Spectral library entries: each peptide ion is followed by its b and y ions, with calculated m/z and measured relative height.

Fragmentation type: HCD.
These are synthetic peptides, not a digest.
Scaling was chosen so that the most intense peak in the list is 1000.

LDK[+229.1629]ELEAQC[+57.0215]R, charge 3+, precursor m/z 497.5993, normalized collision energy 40
663.2879[1000] = y5
534.2453[770] = y4
715.4188[400] = b4
175.1190[360] = y1
586.3762[330] = b3
776.3719[280] = y6
229.1183[210] = b2
631.8398[180] = y8++
463.2082[160] = y3
335.1496[140] = y2
293.6917[120] = b3++
689.3533[110] = y9++
905.4146[60] = y7
358.2130[30] = b4++
828.5028[20] = b5

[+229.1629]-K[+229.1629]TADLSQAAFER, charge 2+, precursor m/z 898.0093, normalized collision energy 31
921.4789[1000] = y8
874.5399[960] = b4
175.1190[560] = y1
672.8980[450] = b9++
1208.5906[330] = y11
587.4281[250] = b1
1620.8998[200] = b11
637.3795[190] = b8++
810.9535[190] = b11++
746.4322[110] = b10++
1107.5430[110] = y10
601.8609[100] = b7++
1273.7516[100] = b8
1344.7887[100] = b9
451.2299[80] = y3
987.6239[80] = b5
688.4758[70] = b2
759.5129[70] = b3
808.3948[70] = y7
1036.5059[70] = y9
1074.6559[60] = b6
1202.7145[60] = b7
522.2671[50] = y4
304.1616[40] = y2
537.8316[40] = b6++
593.3042[40] = y5

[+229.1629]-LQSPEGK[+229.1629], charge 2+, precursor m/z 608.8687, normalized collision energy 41
659.3926[1000] = y4
343.2543[880] = b1
471.3128[820] = b2
433.2972[610] = y2
746.4246[580] = y5
558.3448[460] = b3
376.2757[330] = y1
784.4402[170] = b5
874.4832[170] = y6
562.3398[100] = y3

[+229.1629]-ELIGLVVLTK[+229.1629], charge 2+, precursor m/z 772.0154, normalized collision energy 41
359.2128[1000] = b1
472.2969[870] = b2
642.4024[650] = b4
755.4865[620] = b5
854.5549[450] = b6
477.3234[410] = y2
590.4075[390] = y3
585.3809[380] = b3
376.2757[370] = y1
689.4759[290] = y4
953.6233[220] = b7
958.6498[220] = y7
788.5443[160] = y5
1071.7339[70] = y8
1066.7074[60] = b8
901.6284[50] = y6
1184.8180[50] = y9
1167.7550[20] = b9

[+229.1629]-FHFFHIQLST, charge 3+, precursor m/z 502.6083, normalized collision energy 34
473.2503[1000] = b5++
593.8216[600] = b7++
529.7923[350] = b6++
808.4344[240] = b4
120.0655[210] = y1
514.2975[130] = b2
207.0975[100] = y2
661.3660[100] = b3
650.3636[60] = b8++
945.4933[60] = b5
331.1866[50] = b3++
257.6524[40] = b2++
377.2386[40] = b1
404.7208[40] = b4++
1058.5774[20] = b6
693.8796[10] = b9++

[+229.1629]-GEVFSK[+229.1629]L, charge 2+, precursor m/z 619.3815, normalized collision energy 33
553.8342[1000] = b6++
416.2343[570] = b2
723.4603[470] = y4
515.3027[440] = b3
822.5287[370] = y5
576.3918[320] = y3
662.3711[250] = b4
951.5712[210] = y6
287.1917[180] = b1
489.3598[170] = y2
749.4031[160] = b5

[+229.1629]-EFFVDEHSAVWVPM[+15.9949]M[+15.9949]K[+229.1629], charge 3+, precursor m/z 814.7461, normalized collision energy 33
646.3115[1000] = b9++
610.7929[959] = b8++
695.8456[878] = b10++
767.3993[878] = y4
567.2769[581] = b7++
384.2033[473] = y4++
867.4450[406] = b5
996.4876[284] = b6
376.2757[176] = y1
838.4196[135] = b12++
359.2128[108] = b1
653.3496[108] = b3
788.8853[108] = b11++
523.3112[95] = y2
752.4180[95] = b4
866.4677[95] = y5
506.2812[68] = b2
1052.5470[54] = y6
335.6769[41] = y3++
433.7375[41] = y5++
670.3466[41] = y3
1133.5465[27] = b7
1291.6156[27] = b9
1390.6841[27] = b10
1151.6155[14] = y7
1220.5785[14] = b8

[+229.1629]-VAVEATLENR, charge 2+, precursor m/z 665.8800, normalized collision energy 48
400.2757[1000] = b2
329.2386[960] = b1
175.1190[930] = y1
628.3867[910] = b4
289.1619[770] = y2
499.3441[660] = b3
699.4238[490] = b5
703.3734[230] = y6
800.4716[180] = b6
1002.5214[120] = y9
531.2885[90] = y4
418.2045[80] = y3
832.4159[70] = y7
632.3362[50] = y5
931.4843[40] = y8

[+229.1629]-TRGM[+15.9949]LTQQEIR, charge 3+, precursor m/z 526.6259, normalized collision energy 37
288.2030[1000] = y2
175.1190[525] = y1
673.3628[384] = y5
645.8373[344] = b9++
545.3042[242] = y4
774.4105[232] = y6
581.3160[162] = b8++
517.2867[131] = b7++
244.1631[81] = b2++
417.2456[81] = y3
887.4945[71] = y7
453.2574[61] = b6++
272.6739[30] = b3++
346.1916[30] = b4++
444.2509[30] = y7++
702.3793[30] = b10++
402.7336[20] = b5++
624.3299[20] = y10++
331.2179[10] = b1
387.7089[10] = y6++
1033.5662[10] = b7

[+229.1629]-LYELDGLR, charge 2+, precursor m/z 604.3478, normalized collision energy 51
175.1190[1000] = y1
345.2245[820] = y3
343.2543[550] = b1
635.3602[430] = b3
506.3176[360] = b2
863.4712[80] = b5
573.3355[50] = y5
288.2030[40] = y2
748.4443[40] = b4
460.2514[30] = y4
865.4414[20] = y7
920.4927[20] = b6
702.3781[10] = y6

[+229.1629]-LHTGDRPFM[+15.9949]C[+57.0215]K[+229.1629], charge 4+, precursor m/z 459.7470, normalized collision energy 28
240.6602[1000] = b2++
628.3099[846] = y8++
480.3132[731] = b2
678.8337[577] = y9++
343.2543[500] = b1
291.1841[385] = b3++
536.3064[385] = y2
452.8916[346] = y9+++
376.2757[269] = y1
434.2272[231] = b9+++
599.7991[154] = y7++
268.6568[77] = y2++
319.6948[77] = b4++
385.2154[77] = b8+++
464.2351[77] = y5++
542.2857[77] = y6++
577.3194[77] = b8++
342.1745[38] = y3++
377.2083[38] = b5++
487.5707[38] = b10+++
650.8371[38] = b9++